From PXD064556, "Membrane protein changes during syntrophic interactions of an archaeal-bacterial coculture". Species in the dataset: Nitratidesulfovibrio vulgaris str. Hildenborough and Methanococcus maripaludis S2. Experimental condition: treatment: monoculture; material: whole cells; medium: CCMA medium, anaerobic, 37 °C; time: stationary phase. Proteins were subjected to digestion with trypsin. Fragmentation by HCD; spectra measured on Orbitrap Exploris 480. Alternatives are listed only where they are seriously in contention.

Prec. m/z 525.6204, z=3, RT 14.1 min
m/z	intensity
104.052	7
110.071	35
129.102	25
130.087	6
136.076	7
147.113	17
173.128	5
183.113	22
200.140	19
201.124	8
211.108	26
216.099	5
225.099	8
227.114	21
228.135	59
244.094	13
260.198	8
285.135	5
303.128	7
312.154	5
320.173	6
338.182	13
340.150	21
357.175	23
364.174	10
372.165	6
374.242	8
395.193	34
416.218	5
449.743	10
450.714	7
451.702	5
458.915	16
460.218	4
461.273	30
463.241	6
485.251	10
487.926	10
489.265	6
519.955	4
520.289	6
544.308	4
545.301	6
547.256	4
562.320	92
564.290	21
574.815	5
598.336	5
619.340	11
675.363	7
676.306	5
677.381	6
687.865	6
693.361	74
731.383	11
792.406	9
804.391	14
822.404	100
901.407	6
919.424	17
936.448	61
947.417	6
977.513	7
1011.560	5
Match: ISHFIGKDITVHHA
Certainty: confident, 99%
Elemental formula: C72H111N21O19 | Share of listed intensity explained: 26% | Backbone bonds with an ion: 11 of 13 | Source protein: Methionine--tRNA ligase (metG, Q6M0E5) | Residues: 279-292 | Measured neutral mass: 1573.839 Da
Ions assigned:
110.071 immonium H
173.128 a2
183.113 b2-H2O
201.124 b2
227.114 y2
320.173 b3-H2O
338.182 b3
364.174 y3
372.165 int. SHF
449.743 b8++
458.915 y12+++
463.241 y4
485.251 b4
487.926 y13+++
489.265 y9++
564.290 y5
598.336 b5
619.340 y11++
677.381 y6
687.865 y12++
731.383 y13++
792.406 y7
977.513 y9
1011.560 b9